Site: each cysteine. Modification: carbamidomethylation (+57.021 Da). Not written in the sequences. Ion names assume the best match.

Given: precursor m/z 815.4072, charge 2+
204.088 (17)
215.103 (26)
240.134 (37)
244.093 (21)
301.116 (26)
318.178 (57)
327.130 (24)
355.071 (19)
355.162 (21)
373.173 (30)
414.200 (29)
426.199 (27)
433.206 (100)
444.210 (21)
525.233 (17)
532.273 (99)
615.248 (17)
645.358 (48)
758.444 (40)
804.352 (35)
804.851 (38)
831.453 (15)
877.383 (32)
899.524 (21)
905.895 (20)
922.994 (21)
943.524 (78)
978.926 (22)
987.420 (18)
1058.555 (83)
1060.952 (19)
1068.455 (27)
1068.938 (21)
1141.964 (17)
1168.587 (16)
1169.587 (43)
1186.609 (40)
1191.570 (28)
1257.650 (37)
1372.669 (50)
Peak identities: 318.178 -> y3 +GNK, 433.206 -> y4 +N[Deamidated], 532.273 -> y5 +V, 645.358 -> y6 +I, 758.444 -> y7 +L, 943.524 -> y9 +GQ, 1058.555 -> y10 +D, 1186.609 -> y11 +Q, 1257.650 -> y12 +A, 1372.669 -> y13 +D, 373.173 -> b4, 444.210 -> b5 +A, 1169.587 -> y11-NH3, 240.134 -> b3-H2O, 355.162 -> b4-H2O, 426.199 -> b5-H2O, 215.103 -> internal-VD, 244.093 -> internal-QD, 301.116 -> internal-QDG, 414.200 -> internal-VDAQ
Putative peptide: GTVDAQDGQLIVN[Deamidated]GNK
ID confidence: very high
Modified residues: deamidation on N13 | Monoisotopic mass: 1628.8006 Da | Intensity explained: 67% | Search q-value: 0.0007 | From protein: Glyceraldehyde-3-phosphate dehydrogenase (LOC113516031, A0A6J1WMI2)

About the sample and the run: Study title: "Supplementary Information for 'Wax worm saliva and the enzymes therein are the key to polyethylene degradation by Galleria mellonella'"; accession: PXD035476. This one is from Galleria mellonella. The sample: material: saliva; time: larva; medium: beeswax. The sample was digested using trypsin. Acquisition was done on Q Exactive HF.